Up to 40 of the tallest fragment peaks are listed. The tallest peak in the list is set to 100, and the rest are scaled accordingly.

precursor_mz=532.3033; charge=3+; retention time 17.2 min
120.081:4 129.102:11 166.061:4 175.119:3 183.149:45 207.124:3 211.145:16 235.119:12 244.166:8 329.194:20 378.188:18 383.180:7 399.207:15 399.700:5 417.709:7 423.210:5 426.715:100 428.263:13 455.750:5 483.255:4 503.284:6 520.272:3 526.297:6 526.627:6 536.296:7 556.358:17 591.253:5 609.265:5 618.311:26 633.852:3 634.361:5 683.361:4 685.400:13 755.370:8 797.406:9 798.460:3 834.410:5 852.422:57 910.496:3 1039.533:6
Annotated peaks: 175.119 -> y1, 329.194 -> y3, 428.263 -> y4, 556.358 -> y5, 685.400 -> y6, 423.210 -> b3, 536.296 -> b4, 683.361 -> b5, 797.406 -> b6, 399.207 -> b6++, 910.496 -> b7, 455.750 -> b7++, 1039.533 -> b8, 520.272 -> b8++, 633.852 -> b10++, 526.297 -> prec-H2O+++, 526.627 -> prec-NH3+++, 120.081 -> Imm-F
Sequence: ERHIFNLEKVPGR
Confidence: almost certain
Modifications: none | Theoretical neutral mass: 1593.8740 Da | Precursor error: +8.8 ppm | Intensity explained: 28% | Backbone bonds with an ion: 9 of 12 | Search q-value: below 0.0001 | From protein: Conserved archaeal protein (MMP0083, Q6M135) | Position in protein: 87-99 | Species: Methanococcus maripaludis | Precursor neutral mass: 1593.888 Da

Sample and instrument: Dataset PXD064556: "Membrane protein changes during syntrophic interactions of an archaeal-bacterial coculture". Organisms in this study: Nitratidesulfovibrio vulgaris str. Hildenborough and Methanococcus maripaludis S2. The sample: treatment: monoculture; material: whole cells; medium: CCMA medium, anaerobic, 37 °C; time: stationary phase. The protease here was trypsin. Instrument and fragmentation method: Orbitrap Exploris 480, HCD.